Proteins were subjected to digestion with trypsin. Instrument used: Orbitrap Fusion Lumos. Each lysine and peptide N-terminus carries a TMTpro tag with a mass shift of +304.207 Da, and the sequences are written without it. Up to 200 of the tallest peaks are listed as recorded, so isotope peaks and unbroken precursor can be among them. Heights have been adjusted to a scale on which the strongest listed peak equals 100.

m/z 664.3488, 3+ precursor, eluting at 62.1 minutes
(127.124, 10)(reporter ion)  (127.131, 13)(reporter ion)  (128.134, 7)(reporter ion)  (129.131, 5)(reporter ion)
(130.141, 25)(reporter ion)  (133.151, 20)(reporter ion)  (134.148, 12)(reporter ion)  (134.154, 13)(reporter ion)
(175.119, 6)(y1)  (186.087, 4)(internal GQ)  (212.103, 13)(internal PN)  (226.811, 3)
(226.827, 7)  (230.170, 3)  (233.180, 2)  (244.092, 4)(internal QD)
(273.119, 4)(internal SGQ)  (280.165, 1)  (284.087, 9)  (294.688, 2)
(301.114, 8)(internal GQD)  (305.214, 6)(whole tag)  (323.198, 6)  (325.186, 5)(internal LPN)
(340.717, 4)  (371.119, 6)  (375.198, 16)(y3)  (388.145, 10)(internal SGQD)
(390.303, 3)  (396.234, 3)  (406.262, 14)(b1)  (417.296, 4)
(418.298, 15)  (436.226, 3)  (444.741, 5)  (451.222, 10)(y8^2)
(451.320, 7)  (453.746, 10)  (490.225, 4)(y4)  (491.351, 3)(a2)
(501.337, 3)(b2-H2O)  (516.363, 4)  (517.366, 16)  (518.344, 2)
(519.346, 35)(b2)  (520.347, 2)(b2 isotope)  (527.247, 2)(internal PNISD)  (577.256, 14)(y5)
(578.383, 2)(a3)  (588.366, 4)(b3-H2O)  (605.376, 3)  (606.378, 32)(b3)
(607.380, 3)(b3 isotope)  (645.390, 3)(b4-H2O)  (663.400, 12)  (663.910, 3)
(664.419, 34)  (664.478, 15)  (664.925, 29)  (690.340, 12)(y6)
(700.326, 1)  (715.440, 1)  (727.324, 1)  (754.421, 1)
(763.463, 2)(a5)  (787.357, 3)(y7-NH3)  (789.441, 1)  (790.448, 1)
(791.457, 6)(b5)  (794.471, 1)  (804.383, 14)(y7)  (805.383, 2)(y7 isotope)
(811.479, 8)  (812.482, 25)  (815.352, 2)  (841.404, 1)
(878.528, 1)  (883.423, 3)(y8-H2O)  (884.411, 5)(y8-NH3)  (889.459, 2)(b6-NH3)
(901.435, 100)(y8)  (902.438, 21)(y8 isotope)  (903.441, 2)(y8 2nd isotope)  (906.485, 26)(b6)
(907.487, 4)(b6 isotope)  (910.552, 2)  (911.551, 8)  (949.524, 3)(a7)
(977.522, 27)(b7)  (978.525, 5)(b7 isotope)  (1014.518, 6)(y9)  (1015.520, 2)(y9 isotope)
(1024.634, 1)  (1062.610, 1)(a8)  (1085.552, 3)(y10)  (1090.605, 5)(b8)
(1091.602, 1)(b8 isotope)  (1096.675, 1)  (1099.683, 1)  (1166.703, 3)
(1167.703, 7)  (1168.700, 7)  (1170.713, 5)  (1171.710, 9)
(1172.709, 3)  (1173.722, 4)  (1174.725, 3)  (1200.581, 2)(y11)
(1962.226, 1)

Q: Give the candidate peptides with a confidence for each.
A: TISGQDALPNISDAER (99%)

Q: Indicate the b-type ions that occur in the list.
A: b1, b2, b3, b5, b6, b7 and b8.

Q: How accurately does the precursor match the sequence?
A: Calc. m/z 664.3503, error -2.3 ppm.

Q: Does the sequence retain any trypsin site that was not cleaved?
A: Count: 0.